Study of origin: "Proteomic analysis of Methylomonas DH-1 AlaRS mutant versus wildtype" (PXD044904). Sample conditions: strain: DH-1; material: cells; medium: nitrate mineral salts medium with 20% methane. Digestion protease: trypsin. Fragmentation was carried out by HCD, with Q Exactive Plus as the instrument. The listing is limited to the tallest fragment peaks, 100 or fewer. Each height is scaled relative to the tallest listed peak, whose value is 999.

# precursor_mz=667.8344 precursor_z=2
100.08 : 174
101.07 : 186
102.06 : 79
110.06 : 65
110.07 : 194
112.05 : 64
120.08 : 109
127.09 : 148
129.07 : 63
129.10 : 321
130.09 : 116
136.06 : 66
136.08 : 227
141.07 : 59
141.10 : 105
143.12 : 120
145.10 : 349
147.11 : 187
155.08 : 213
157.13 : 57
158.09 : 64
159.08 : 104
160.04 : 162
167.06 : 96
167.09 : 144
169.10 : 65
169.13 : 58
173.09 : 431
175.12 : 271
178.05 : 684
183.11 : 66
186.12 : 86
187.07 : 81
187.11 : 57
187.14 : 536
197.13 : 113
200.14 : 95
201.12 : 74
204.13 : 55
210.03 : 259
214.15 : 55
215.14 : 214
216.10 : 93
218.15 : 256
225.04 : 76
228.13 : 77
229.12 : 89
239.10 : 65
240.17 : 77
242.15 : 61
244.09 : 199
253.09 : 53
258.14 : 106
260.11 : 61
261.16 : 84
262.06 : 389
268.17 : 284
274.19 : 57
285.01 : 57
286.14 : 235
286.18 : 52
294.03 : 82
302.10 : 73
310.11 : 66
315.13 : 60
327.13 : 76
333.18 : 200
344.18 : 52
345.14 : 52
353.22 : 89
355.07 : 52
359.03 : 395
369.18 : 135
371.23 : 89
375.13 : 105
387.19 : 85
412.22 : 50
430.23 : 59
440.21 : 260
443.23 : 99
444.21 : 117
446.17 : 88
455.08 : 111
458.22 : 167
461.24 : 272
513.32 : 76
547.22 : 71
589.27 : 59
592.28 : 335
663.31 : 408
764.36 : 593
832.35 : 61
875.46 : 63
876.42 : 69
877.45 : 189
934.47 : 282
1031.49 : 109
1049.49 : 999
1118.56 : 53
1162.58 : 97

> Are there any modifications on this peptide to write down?
Affirmative: deamidation on N4.

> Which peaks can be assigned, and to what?
y10 at 1049.49; y7 at 764.36; b2 at 173.09; y6 at 663.31; a2 at 145.10; y5 at 592.28; y1-H2O at 129.10; b3-H2O at 268.17; y9 at 934.47; y4 at 461.24; b5-H2O at 440.21; y2 at 218.15; int IN[+0.9840]G at 286.14; b2-H2O at 155.08; y3 at 333.18; y8 at 877.45; y1 at 147.11; imm Q at 101.07; b5 at 458.22; y4-NH3 at 444.21; y1-NH3 at 130.09; y10-H2O at 1031.49; int MQD at 375.13; y4-H2O at 443.23; y11 at 1162.58; y2-H2O at 200.14; int AMQD at 446.17; int TIN[+0.9840]G at 387.19; y2-NH3 at 201.12; int QDA at 315.13; a5 at 430.23; b3 at 286.18

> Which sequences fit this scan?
{"ATIN[+0.9840]GLTAMQDAK": 0.99}

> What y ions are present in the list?
y1, y2, y3, y4, y5, y6, y7, y8, y9, y10 and y11.